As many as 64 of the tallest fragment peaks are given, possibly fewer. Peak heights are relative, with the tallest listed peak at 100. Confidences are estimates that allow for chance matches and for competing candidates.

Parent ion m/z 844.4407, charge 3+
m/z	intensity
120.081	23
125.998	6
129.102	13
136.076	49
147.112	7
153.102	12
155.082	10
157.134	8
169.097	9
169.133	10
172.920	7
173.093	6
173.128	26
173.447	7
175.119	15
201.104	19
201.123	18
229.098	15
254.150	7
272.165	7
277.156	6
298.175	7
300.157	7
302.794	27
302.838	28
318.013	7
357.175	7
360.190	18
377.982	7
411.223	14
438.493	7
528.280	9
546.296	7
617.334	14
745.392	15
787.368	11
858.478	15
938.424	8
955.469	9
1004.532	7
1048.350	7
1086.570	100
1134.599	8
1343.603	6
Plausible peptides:
* LASNMGVNPAYLTIPMLQASNLGR (90%)
Mods: none
Chemical formula: C110H183N31O33S2
Theoretical neutral mass: 2530.3036 Da
Intensity explained: 52%
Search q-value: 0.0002
Protein: Anaerobic C4-dicarboxylate transporter (dcuC, B4ESZ1)
Position in protein: 379-402
Protein's organism: Proteus mirabilis
Neutral mass: 2530.300 Da
Assignments:
136.076	immonium Y
157.134	a2
169.097	internal PA
175.119	y1
201.104	internal PM-CO
229.098	internal PM
254.150	b3-H2O
272.165	b3
277.156	internal YL
528.280	y5-H2O
546.296	y5
617.334	y6
745.392	y7
787.368	b8
858.478	y8
938.424	b10-NH3
955.469	b10
1086.570	y10

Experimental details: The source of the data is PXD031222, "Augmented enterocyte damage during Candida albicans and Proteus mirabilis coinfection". The study covers Candida albicans and Proteus mirabilis HI4320. Sample conditions: strain: HI4320; medium: KBM cell culture medium; treatment: none (unconditioned medium); time: 5 h. Protein cleavage by trypsin. The instrument used was Q Exactive HF.